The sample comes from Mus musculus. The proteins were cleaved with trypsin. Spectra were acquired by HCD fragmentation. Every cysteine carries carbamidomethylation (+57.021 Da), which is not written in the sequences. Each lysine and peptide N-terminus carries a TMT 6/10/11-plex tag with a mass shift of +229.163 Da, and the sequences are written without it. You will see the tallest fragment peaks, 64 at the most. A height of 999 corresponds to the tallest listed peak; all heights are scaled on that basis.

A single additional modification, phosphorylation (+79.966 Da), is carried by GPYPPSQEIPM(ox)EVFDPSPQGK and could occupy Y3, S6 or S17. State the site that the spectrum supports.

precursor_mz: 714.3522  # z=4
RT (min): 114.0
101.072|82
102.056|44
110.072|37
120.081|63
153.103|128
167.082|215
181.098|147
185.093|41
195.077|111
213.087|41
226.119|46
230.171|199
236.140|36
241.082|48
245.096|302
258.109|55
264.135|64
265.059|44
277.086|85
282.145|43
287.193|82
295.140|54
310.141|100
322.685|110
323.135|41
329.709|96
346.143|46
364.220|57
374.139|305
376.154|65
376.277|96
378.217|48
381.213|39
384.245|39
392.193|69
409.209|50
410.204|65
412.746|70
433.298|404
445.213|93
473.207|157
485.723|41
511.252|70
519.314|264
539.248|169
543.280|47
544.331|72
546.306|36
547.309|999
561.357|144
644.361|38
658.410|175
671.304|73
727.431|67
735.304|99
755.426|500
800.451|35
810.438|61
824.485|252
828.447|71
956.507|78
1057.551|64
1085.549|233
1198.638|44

S17 is the modified position, so the peptide reads GPYPPSQEIPM(ox)EVFDPS(ph)PQGK. The ions b6 at 828.447, b7 at 956.507 and b8 at 1085.549 fit S17 and not S6. The site that agrees with b3 at 547.309, b7 at 956.507 and b8 at 1085.549 is S17 and not Y3.

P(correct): 99%
Assignments:
547.309 → b3
433.298 → y2
374.139 → PM(ox)E internal
245.096 → PM(ox) internal
519.314 → a3
824.485 → y6-98
1085.549 → b8
167.082 → PS-18 internal
230.171 → intact tag
658.410 → y4
539.248 → PPSQE internal
473.207 → PM(ox)EV internal
561.357 → y3
735.304 → PM(ox)EVFD internal
376.277 → y1
329.709 → y4^2
277.086 → M(ox)E internal
287.193 → b1
101.072 → Q immonium
956.507 → b7
544.331 → y3-17
828.447 → b6
412.746 → y6-98^2
727.431 → y5-98
410.204 → PPSQ internal
376.154 → M(ox)EV internal
1057.551 → a8
264.135 → PPS-18 internal
120.081 → F immonium
810.438 → b6-18
364.220 → y5-98^2
258.109 → QE internal
226.119 → PQ internal
1198.638 → b9
265.059 → PS(ph) internal
102.056 → E immonium
282.145 → PPS internal
213.087 → DP internal
185.093 → PS internal
384.245 → b2
644.361 → b4
800.451 → a6